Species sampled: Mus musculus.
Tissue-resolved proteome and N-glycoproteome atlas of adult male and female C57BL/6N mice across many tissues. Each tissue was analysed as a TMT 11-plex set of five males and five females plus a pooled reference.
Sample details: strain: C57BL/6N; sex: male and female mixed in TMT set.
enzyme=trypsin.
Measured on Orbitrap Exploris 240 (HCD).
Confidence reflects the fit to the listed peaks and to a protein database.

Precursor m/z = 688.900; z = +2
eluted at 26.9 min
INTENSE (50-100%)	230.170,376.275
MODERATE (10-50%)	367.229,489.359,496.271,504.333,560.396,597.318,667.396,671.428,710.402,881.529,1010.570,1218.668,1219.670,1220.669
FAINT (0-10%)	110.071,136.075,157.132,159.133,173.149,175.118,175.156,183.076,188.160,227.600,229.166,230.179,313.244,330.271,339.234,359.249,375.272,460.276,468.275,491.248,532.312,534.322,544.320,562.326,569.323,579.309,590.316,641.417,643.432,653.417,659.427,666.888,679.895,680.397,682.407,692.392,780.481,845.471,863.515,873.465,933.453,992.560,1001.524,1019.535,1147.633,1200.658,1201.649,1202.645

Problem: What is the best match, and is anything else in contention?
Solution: (tmt)-HETLYQK(tmt)
P(correct): 99%

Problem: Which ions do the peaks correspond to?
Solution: 110.07 imm. H; 136.08 imm. Y; 230.17 intact tag; 339.23 a1; 359.25 y1-NH3; 367.23 b1; 376.28 y1; 468.28 a2; 496.27 b2; 504.33 y2; 569.32 a3; 579.31 b3-H2O; 597.32 b3; 667.40 y3; 679.90 precursor-H2O++; 680.40 precursor-H2O++ iso1; 682.41 a4; 692.39 b4-H2O; 710.40 b4; 780.48 y4; 845.47 a5; 863.52 y5-H2O; 873.47 b5; 881.53 y5; 992.56 y6-H2O; 1001.52 b6; 1010.57 y6

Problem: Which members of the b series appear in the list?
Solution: b1, b2, b3, b4, b5 and b6.

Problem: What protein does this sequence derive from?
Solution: Fructose-bisphosphate aldolase C (Aldoc, P05063), residues 81 to 87; number of other genes with the same peptide: 3.

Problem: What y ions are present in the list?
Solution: y1, y2, y3, y4, y5 and y6.

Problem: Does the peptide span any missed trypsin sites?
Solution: Zero missed sites.